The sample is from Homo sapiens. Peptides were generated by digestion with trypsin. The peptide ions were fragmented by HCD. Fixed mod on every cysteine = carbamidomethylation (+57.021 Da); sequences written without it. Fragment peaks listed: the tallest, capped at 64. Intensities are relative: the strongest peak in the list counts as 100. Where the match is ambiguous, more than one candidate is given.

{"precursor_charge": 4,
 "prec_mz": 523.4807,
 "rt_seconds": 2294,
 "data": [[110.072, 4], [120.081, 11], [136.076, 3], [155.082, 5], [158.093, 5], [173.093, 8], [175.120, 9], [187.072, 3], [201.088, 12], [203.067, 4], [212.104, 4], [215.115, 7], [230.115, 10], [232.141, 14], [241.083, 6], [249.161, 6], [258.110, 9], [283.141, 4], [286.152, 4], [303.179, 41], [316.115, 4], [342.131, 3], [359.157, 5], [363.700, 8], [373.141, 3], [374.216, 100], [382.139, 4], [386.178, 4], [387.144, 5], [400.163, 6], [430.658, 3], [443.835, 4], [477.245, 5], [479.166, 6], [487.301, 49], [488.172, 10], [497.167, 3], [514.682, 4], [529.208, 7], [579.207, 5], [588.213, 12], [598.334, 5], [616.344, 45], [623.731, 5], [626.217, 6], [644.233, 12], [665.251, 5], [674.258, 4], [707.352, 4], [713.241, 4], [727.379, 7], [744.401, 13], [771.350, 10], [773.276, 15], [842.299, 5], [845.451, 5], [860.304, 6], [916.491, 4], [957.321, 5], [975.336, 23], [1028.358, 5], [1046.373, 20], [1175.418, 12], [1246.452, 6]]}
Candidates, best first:
- FDHEDESDAEATQELAAGR 0.99
Precursor mass error: +5.4 ppm; Protein match: Ectonucleoside triphosphate diphosphohydrolase 7 (ENTPD7, Q9NQZ7); Position in protein: 232-250; Neutral mass: 2089.894 Da; Order taken from the database: F1-H3
Peak assignments: y1 at 175.120 | y2 at 232.141 | y3 at 303.179 | y4 at 374.216 | y5 at 487.301 | y6 at 616.344 | y7 at 744.401 | y8 at 845.451 | y9 at 916.491 | b3 at 400.163 | b4 at 529.208 | b5 at 644.233 | b6 at 773.276 | b6++ at 387.144 | b7 at 860.304 | b7++ at 430.658 | b8 at 975.336 | b8++ at 488.172 | b9 at 1046.373 | b10 at 1175.418 | b10++ at 588.213 | b11 at 1246.452 | b11++ at 623.731 | b12++ at 674.258 | y1-NH3 at 158.093 | y2-NH3 at 215.115 | y3-NH3 at 286.152 | y6-H2O at 598.334 | y7-NH3 at 727.379 | y7-H2O++ at 363.700 | b5-H2O at 626.217 | b7-H2O at 842.299 | b8-H2O at 957.321 | b8-H2O++ at 479.166 | b9-H2O at 1028.358 | b9-H2O++ at 514.682 | b10-H2O++ at 579.207 | b12-H2O++ at 665.251 | AT-H2O internal at 155.082 | AT internal at 173.093 | DA internal at 187.072 | AE internal at 201.088 | SD internal at 203.067 | TQ-H2O internal at 212.104 | TQ internal at 230.115 | QE internal at 258.110 | DAE internal at 316.115 | TQE internal at 359.157 | DHE internal at 382.139 | DHED internal at 497.167 | Imm-H at 110.072 | Imm-F at 120.081